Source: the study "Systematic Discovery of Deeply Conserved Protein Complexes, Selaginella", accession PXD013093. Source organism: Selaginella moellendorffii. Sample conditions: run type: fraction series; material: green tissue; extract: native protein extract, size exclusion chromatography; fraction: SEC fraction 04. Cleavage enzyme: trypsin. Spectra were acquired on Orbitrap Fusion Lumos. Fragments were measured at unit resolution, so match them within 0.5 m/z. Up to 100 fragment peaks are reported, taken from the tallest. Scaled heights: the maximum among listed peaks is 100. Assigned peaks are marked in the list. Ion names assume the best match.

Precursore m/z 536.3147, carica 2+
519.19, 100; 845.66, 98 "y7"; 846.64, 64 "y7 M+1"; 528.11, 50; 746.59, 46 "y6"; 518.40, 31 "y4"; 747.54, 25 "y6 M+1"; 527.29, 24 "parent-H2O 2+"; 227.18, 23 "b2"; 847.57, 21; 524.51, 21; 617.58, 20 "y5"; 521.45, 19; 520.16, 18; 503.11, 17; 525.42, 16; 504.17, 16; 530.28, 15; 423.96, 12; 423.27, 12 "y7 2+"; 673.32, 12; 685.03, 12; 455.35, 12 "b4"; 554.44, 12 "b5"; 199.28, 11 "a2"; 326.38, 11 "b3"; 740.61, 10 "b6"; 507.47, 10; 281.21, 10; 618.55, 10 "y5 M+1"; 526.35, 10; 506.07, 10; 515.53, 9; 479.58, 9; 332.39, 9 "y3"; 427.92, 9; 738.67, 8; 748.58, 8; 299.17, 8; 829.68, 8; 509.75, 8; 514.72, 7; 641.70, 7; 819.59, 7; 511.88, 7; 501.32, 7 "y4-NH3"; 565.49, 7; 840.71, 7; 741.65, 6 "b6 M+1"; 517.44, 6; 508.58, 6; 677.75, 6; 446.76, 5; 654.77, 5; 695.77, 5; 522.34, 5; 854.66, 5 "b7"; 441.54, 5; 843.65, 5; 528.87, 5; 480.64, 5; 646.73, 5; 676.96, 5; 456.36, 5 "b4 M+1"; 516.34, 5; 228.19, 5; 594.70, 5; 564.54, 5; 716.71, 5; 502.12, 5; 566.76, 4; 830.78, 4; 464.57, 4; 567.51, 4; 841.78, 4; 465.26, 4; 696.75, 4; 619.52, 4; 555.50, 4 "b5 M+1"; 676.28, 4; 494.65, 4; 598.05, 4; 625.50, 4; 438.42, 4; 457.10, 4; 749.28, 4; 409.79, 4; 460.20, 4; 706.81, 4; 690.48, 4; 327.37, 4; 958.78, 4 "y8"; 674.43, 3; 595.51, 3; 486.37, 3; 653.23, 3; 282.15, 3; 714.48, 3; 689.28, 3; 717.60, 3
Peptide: LLVEVWNAK
Estimated confidence: very strong
PTMs: none
Chemical formula: C51H82N12O13
Mass error: +2.3 ppm
Share of listed intensity explained: 40%
Backbone bonds with an ion: 7 of 8
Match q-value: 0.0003
Precursor neutral mass: 1070.615 Da